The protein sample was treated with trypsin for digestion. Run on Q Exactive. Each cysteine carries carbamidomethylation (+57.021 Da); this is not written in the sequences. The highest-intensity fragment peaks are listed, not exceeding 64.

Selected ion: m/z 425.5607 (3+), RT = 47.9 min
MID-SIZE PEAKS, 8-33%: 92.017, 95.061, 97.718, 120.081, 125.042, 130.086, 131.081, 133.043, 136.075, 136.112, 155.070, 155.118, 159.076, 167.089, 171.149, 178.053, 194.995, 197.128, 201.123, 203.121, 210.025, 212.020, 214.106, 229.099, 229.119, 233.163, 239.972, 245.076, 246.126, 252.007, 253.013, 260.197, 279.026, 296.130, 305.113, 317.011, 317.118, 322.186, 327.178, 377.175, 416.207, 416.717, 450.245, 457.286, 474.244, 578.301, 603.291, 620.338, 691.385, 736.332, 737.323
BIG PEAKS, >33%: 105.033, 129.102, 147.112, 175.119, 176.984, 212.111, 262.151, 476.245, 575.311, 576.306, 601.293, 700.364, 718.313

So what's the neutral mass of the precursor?
The calculation (m/z − 1.00728) × 3 returns 1273.660 Da.

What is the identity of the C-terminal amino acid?
The residue is arginine (R).

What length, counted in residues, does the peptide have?
Residues: 11.

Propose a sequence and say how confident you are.
VRTEDVVVDSR (confidence 99%)

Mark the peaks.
[(175.119, "y1"), (262.151, "y2"), (377.175, "y3"), (476.245, "y4"), (575.311, "y5"), (601.293, "b5"), (700.364, "b6"), (120.081, "b2-NH3^2")]

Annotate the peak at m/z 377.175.
m/z 377.175 is assigned as y3, that is, the last 3 residues (DSR), charge 1+.